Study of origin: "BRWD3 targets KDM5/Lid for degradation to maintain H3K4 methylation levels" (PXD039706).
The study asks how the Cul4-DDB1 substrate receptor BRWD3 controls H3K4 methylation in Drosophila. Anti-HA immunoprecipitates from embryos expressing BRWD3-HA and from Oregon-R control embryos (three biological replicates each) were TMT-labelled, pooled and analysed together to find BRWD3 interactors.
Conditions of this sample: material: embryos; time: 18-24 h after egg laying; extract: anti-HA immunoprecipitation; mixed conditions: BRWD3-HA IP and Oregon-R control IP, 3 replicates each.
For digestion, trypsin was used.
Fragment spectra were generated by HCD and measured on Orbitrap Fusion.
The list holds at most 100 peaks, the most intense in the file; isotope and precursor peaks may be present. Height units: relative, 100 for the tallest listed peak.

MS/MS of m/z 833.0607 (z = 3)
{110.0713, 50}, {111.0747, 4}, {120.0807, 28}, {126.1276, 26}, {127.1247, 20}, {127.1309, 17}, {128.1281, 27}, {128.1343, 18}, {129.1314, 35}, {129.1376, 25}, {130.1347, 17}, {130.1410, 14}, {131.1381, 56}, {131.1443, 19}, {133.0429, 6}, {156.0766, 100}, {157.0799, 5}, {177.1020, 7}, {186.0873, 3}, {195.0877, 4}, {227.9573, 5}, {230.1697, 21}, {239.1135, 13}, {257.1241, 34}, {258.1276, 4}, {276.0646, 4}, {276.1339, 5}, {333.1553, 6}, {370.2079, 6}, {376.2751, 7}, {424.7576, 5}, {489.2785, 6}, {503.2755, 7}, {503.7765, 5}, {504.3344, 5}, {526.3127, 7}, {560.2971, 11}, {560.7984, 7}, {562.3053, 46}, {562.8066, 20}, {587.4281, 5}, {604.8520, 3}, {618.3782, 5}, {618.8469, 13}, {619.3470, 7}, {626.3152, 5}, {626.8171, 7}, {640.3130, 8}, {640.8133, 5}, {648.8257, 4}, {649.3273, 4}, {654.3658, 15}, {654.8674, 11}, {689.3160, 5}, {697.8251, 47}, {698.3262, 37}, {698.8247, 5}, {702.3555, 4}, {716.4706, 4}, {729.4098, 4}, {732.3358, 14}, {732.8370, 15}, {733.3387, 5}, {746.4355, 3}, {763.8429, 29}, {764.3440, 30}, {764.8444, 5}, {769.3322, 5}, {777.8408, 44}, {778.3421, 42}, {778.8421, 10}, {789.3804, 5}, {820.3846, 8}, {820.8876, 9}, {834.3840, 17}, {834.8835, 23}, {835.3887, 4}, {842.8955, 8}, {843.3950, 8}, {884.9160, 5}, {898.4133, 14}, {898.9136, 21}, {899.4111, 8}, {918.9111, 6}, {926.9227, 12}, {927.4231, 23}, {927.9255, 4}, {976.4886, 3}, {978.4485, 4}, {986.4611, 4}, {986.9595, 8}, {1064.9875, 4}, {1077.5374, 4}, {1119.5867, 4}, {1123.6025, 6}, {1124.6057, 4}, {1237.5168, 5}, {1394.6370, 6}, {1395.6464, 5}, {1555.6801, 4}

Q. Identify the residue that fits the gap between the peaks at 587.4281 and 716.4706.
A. The residue matching the gap of 129.0425 is glutamate (E), residue mass 129.0426.

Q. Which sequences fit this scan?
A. [TMT6plex]-K[TMT6plex]EC[Carbamidomethyl]ENC[Carbamidomethyl]DC[Carbamidomethyl]LQGFQLTH [99%]

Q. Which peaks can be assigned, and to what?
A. 156.0766 y1+ +H, 257.1241 y2+ +T, 370.2079 y3+ +L, 702.3555 y6+ +GFQ, 587.4281 b1+ +[TMT6plex]-K[TMT6plex], 716.4706 b2+ +E, 503.2755 b4++ +C[Carbamidomethyl]E, 1119.5867 b5+ +N, 560.2971 b5++, 640.3130 b6++ +C[Carbamidomethyl], 1394.6370 b7+ +D, 697.8251 b7++, 777.8408 b8++ +C[Carbamidomethyl], 898.4133 b10++ +LQ, 926.9227 b11++ +G, 239.1135 y2-H2O+, 689.3160 b7-NH3++, 769.3322 b8-NH3++, 186.0873 internal-QG, 276.0646 internal-C[Carbamidomethyl]D, 276.1339 internal-FQ, 333.1553 internal-QGF, 110.0713 Imm-H, 120.0807 Imm-F, 133.0429 Imm-C(cam), 230.1697 whole tag, 126.1276 tag reporter, 127.1247 tag reporter, 127.1309 tag reporter, 128.1281 tag reporter, 128.1343 tag reporter, 129.1314 tag reporter, 129.1376 tag reporter, 130.1347 tag reporter, 130.1410 tag reporter, 131.1381 tag reporter, 131.1443 tag reporter, 111.0747 Imm-H iso1, 157.0799 y1+ iso1, 258.1276 y2+ iso1, 503.7765 b4++ iso1, 560.7984 b5++ iso1, 640.8133 b6++ iso1, 698.3262 b7++ iso1, 698.8247 b7++ iso2, 778.3421 b8++ iso1, 778.8421 b8++ iso2, 898.9136 b10++ iso1, 899.4111 b10++ iso2, 927.4231 b11++ iso1, 927.9255 b11++ iso2, 1395.6464 b7+ iso1

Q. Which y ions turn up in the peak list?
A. y1, y2, y3 and y6.

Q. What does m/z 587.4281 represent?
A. The signal at m/z 587.4281 corresponds to b1+, namely the first residue (K), charge 1+.

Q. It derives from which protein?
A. Tubulin beta-3 chain (betaTub60D, P08841), residues 128 to 143.